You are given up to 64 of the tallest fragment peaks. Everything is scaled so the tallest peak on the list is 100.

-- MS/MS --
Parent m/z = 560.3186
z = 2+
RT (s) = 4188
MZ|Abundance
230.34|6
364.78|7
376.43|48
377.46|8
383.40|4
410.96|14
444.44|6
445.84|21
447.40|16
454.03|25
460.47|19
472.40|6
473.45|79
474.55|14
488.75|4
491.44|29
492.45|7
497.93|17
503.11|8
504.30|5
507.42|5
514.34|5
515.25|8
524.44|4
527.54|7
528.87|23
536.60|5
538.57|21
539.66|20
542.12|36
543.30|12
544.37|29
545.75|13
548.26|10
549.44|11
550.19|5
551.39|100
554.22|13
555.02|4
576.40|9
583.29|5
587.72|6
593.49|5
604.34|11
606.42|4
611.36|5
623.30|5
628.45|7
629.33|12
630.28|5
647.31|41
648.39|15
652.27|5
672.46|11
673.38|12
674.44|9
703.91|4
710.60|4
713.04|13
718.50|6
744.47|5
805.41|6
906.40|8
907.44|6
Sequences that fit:
1. SLVM(+15.99)EAPK(+229.16) (almost certain)
Mods: oxidation on M4 and a TMT 6/10/11-plex tag on K8; Molecular formula: C46[13C]4H87N10[15N]O15S; Intensity explained: 48%; Cleavages seen: 6 of 7; Protein: Delta-sarcoglycan (Sgcd, P82347); Residues: 198-205; Organism: Mus musculus; Measured neutral mass: 1118.623 Da; Order not shown by the fragments: S1-L2
Labelled peaks:
y1 376.43
y1 isotope 377.46
y5 2+ 410.96
b4 447.40
y6 2+ 460.47
y2 473.45
y2 isotope 474.55
y3 544.37
precursor-H2O 2+ 551.39
b5 576.40
b6-H2O 629.33
b6-H2O isotope 630.28
b6 647.31
b6 isotope 648.39
y4 673.38
b7 744.47

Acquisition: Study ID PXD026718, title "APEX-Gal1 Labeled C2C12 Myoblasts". The biological source of the sample is Mus musculus. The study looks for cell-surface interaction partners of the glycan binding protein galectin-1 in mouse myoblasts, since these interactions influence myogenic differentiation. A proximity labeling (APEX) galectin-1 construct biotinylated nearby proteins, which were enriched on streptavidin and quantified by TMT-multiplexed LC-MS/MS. Protease: trypsin. Acquisition details: instrument Orbitrap Fusion, fragmentation CID. Fragment m/z values are accurate only to about 0.5.